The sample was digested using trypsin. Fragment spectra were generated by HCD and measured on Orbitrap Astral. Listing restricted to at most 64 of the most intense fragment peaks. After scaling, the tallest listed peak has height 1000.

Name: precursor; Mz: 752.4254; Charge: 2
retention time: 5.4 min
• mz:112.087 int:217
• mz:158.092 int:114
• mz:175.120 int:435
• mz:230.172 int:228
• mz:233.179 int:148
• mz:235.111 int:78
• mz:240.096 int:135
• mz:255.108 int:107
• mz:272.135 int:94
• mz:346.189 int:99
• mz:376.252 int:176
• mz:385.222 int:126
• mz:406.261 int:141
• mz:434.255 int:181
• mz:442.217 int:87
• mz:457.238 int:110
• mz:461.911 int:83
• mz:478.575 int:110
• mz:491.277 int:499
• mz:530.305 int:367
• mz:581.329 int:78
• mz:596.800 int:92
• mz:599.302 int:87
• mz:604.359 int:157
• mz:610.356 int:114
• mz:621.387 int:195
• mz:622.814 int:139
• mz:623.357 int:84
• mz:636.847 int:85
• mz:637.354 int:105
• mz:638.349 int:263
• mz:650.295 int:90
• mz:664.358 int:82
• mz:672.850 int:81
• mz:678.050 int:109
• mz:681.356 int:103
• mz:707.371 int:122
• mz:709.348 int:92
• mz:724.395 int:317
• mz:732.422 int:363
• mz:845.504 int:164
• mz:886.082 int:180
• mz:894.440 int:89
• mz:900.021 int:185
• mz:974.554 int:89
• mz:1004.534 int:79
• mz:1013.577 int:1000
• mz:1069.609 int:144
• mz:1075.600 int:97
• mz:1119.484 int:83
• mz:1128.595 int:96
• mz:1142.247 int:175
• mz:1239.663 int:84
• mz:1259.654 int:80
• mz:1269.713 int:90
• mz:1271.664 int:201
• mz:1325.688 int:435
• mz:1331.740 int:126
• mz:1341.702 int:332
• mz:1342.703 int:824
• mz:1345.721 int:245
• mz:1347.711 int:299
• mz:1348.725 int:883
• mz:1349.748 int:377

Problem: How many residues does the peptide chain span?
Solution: Its length is 10 residues.

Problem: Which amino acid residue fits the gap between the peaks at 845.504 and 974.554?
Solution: The gap amounts to 129.050; the matching residue is glutamate (E) at residue mass 129.043.

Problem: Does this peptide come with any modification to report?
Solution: Yes, it has a TMTpro tag on the N-terminus.

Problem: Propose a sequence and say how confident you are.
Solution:
#1 [+304.2071]-ADIQIEQLNR, 99%

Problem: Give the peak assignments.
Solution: 112.087 = immonium R-NH3 | 158.092 = y1-NH3 | 175.120 = y1 | 272.135 = y2-NH3 | 376.252 = b1 | 385.222 = y3-NH3 | 491.277 = b2 | 530.305 = y4 | 604.359 = b3 | 732.422 = b4 | 845.504 = b5 | 974.554 = b6 | 1013.577 = y8 | 1128.595 = y9